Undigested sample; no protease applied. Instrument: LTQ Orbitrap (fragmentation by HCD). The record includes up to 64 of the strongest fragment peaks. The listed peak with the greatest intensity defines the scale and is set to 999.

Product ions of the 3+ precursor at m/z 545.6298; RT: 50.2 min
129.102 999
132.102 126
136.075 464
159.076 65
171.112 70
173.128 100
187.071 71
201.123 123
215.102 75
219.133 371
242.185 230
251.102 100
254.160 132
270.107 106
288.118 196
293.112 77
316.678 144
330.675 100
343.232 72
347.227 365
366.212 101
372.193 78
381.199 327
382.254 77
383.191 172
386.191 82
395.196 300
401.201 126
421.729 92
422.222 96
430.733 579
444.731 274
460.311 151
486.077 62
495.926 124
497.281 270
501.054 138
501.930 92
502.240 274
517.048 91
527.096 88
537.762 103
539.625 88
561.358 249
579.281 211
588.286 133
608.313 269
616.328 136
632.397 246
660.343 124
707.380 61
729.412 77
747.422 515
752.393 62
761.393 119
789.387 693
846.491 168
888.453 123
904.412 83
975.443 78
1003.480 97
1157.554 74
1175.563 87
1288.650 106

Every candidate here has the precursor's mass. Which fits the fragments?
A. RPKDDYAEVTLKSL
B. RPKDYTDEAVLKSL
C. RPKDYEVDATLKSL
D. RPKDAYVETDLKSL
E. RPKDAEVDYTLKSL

It's C: RPKDYEVDATLKSL. The counts of b and y ions that match are 14 for A, 15 for B, 24 for C, 11 for D and 13 for E.

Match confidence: 99%
Annotated peaks: y_1 = 132.102 | Y immonium = 136.075 | internal DA-28 = 159.076 | internal DA = 187.071 | y_2-18 = 201.123 | internal VD = 215.102 | y_2 = 219.133 | internal LK = 242.185 | b_2 = 254.160 | internal DAT-18 = 270.107 | internal DAT = 288.118 | internal YE = 293.112 | b_5^2 = 330.675 | internal TLK = 343.232 | y_3 = 347.227 | b_3 = 382.254 | b_6-18^2 = 386.191 | b_6^2 = 395.196 | internal DATL = 401.201 | b_7^2 = 444.731 | y_4 = 460.311 | b_4 = 497.281 | b_8^2 = 502.240 | b_9^2 = 537.762 | parent-18^3 = 539.625 | y_5 = 561.358 | b_10-18^2 = 579.281 | b_10^2 = 588.286 | y_6 = 632.397 | b_5 = 660.343 | y_7-18 = 729.412 | y_7 = 747.422 | b_13^2 = 752.393 | a_6 = 761.393 | b_6 = 789.387 | y_8 = 846.491 | b_7 = 888.453 | b_8 = 1003.480 | b_10-18 = 1157.554 | b_10 = 1175.563 | b_11 = 1288.650